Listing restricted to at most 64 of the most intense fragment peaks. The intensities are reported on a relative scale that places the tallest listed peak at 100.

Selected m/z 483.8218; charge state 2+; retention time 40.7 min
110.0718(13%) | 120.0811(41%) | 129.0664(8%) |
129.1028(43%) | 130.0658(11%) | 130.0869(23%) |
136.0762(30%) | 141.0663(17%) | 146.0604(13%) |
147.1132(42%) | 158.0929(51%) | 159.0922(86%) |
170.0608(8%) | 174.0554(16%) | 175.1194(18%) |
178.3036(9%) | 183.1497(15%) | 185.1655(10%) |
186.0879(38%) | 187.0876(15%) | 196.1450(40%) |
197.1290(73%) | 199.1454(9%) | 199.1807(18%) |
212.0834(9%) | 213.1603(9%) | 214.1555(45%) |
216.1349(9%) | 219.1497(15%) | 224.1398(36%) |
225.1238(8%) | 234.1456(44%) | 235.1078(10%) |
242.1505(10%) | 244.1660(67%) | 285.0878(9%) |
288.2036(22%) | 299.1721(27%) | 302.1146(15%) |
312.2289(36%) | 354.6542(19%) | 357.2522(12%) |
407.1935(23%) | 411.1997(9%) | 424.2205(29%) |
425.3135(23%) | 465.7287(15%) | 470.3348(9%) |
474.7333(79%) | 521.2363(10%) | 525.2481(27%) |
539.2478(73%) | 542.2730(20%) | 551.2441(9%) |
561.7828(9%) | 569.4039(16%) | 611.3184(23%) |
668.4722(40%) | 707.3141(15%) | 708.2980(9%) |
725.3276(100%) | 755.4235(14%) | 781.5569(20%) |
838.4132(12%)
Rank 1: NAIVVLIPK
Confidence: 0.99
Mods: none; Matched intensity: 27%; Source protein: Exosome complex exonuclease RRP44 (DIS3, Q9Y2L1); Taxon: Homo sapiens; Neutral mass: 965.629 Da; Stretches of unproven order: N1-A2
Assigned peaks:
* 129.1028 = y1-H2O
* 130.0869 = y1-NH3
* 147.1132 = y1
* 158.0929 = a2
* 186.0879 = b2
* 244.1660 = y2
* 299.1721 = b3
* 312.2289 = IVV internal
* 357.2522 = y3
* 425.3135 = IVVL internal
* 470.3348 = y4
* 569.4039 = y5
* 668.4722 = y6
* 781.5569 = y7

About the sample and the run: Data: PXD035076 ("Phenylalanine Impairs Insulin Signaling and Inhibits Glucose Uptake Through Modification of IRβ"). Organism of origin: Homo sapiens. Sample details: strain: HepG2; material: cells; genotype: ectopic expression of FLAG-tagged insulin receptor; extract: anti-FLAG immunoprecipitation of insulin receptor, on-bead trypsin digest. The proteins had been digested by trypsin. Fragmentation was carried out by HCD, with Orbitrap Fusion Lumos as the instrument.